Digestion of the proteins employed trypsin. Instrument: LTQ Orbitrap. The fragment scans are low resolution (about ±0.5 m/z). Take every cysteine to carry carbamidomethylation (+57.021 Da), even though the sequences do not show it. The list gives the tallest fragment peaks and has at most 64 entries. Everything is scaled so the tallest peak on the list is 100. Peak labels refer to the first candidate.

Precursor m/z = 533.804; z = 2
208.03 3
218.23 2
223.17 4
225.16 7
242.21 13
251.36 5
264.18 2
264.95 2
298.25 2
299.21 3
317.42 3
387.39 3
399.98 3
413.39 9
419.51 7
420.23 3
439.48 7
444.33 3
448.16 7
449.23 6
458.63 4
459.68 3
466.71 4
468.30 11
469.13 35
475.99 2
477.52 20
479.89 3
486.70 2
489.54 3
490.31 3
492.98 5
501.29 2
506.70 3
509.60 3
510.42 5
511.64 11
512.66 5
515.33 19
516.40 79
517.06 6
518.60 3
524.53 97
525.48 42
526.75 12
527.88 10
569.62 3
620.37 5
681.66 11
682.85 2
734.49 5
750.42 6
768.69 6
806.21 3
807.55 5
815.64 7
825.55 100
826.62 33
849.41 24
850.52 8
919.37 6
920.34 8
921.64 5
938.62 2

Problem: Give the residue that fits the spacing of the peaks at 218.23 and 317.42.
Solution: The step is 99.19; valine (V) has residue mass 99.07 and matches it.

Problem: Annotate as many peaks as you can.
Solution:
m/z 218.23: y(2) +AK
m/z 317.42: y(3) +V
m/z 681.66: y(6) +HNI
m/z 825.55: y(8) +GS
m/z 477.52: y(9)(2+) +Q
m/z 242.21: b(2) +IQ
m/z 849.41: b(8)
m/z 920.34: b(9) +A
m/z 807.55: y(8)-H2O
m/z 468.30: y(9)-H2O(2+)
m/z 225.16: b(2)-NH3
m/z 620.37: b(6)-NH3
m/z 413.39: y(8)(2+) or y(4)-NH3
m/z 524.53: p-H2O(2+)
m/z 682.85: y(6) iso1
m/z 826.62: y(8) iso1
m/z 850.52: b(8) iso1

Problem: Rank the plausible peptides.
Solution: {"IQGSHNIVAK": "99%"}